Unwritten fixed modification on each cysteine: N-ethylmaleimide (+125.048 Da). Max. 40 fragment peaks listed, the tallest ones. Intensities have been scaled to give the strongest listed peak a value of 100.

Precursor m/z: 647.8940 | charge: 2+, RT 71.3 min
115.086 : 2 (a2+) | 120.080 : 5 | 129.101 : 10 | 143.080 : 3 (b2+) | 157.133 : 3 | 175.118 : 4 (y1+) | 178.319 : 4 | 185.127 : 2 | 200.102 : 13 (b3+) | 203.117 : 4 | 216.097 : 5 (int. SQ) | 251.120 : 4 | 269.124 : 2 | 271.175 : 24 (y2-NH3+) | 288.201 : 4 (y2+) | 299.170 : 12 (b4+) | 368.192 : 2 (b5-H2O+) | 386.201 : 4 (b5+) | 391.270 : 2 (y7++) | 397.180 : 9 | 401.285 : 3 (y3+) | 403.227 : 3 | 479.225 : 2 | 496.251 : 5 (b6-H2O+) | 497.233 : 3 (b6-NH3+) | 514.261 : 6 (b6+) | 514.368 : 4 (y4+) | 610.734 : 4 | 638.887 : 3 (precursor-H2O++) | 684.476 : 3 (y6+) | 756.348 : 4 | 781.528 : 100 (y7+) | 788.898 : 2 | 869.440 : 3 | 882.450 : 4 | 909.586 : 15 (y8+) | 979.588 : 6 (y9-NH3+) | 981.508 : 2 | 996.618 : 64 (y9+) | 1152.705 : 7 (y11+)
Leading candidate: AAGVSQPGLLLLR - confident
PTMs: none
Molecular formula: C58H103N17O16
Explained intensity: 82%
Bonds covered: 10 of 12
Neutral mass: 1293.773 Da
Order not shown by the fragments: G8-L9

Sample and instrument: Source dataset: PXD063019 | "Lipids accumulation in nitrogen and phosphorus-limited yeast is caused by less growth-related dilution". Species in the dataset: Yarrowia lipolytica and Rhodotorula toruloides. Sample details: strain: IFO0880; material: cells; method: label-free data-dependent acquisition, Orbitrap Fusion Lumos. Digestion protease: trypsin. Fragmentation was done with HCD.